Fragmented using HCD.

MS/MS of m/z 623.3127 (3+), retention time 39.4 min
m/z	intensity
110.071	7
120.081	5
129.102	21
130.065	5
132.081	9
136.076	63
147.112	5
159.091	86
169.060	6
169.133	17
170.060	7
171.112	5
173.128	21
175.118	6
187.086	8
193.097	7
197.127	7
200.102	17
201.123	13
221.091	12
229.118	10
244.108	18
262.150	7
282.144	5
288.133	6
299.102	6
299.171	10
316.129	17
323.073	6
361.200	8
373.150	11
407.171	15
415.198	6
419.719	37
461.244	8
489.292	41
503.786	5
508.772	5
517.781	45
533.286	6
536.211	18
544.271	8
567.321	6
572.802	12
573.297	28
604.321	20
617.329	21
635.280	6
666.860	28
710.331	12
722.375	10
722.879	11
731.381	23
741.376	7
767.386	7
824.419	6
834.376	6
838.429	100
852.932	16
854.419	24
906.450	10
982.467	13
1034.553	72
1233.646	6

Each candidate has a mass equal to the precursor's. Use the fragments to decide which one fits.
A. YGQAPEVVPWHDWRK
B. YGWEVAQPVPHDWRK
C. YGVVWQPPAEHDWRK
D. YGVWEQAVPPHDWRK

Candidate B, YGWEVAQPVPHDWRK. The number of matched b and y ions is 7 for A, 19 for B, 7 for C and 15 for D.

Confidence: almost certain
Peak labels:
y_1	147.112
y_3	489.292
y_4	604.321
y_5	741.376
y_6	838.429
y_6^2+	419.719
y_8	1034.553
y_8^2+	517.781
y_10	1233.646
y_10^2+	617.329
y_11^2+	666.860
y_12^2+	731.381
y_13^2+	824.419
y_14^2+	852.932
b_2	221.091
b_3	407.171
b_4	536.211
b_5	635.280
b_7	834.376
y_1-18	129.102
y_8-18^2+	508.772
y_9-18^2+	572.802
y_9-17^2+	573.297
y_12-18^2+	722.375
a_2	193.097
int. PV-28	169.133
int. VA	171.112
int. PV	197.127
int. AQ	200.102
int. EV-28	201.123
int. EV	229.118
int. GW	244.108
int. WE-28	288.133
int. VAQ	299.171
int. WE	316.129
int. GWE	373.150
int. WEV	415.198
Imm-H	110.071
Imm-Y	136.076
Imm-W	159.091
y_12-18^2+ 13C	722.879